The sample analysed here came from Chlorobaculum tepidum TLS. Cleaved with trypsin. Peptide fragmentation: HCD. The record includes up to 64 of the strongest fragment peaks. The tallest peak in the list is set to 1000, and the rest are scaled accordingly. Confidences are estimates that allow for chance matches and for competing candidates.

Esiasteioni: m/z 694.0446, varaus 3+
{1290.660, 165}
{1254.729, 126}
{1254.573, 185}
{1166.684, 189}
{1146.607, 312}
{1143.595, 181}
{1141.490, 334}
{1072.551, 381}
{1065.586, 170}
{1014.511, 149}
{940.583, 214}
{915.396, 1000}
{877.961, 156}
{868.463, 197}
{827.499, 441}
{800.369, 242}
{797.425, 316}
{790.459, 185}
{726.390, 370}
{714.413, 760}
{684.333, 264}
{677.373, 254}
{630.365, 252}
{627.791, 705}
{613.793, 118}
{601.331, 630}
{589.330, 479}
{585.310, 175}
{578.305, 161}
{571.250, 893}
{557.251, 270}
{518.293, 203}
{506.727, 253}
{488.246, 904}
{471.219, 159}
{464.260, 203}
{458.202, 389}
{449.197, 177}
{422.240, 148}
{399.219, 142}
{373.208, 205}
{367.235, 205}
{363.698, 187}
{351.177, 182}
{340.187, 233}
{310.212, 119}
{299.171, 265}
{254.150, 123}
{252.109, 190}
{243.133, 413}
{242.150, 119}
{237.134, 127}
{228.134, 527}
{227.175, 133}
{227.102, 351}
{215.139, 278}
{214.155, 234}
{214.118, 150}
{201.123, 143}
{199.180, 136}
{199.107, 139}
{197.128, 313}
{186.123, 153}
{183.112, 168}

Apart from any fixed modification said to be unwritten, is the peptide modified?
No, none.

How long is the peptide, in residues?
The peptide has 20 residues.

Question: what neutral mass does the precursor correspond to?
2079.112 Da, i.e. (m/z − 1.00728) × 3.

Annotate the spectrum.
* 518.293 = y4
* 589.330 = y5 +A
* 726.390 = y6 +H
* 363.698 = y6^2+
* 797.425 = y7 +A
* 399.219 = y7^2+
* 868.463 = y8 +A
* 1072.551 = y10 +GF
* 1143.595 = y11 +A
* 1290.660 = y12 +F
* 228.134 = b3 +VGA
* 464.260 = b5 +VH
* 578.305 = b6 +N
* 677.373 = b7 +V
* 790.459 = b8 +I
* 1065.586 = b11 +FAG
* 351.177 = int(VHN)

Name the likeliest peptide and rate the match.
VGAVHNVIFAGFAAHAITER
How sure: probable
Close rivals: n/a

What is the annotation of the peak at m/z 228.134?
That's b3 at m/z 228.134, in other words the first 3 residues (VGA), charge 1+.

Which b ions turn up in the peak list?
b3, b5, b6, b7, b8 and b11.

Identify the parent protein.
Acetyl-coenzyme A synthetase (acsA, Q8KBY0), residues 169 to 188.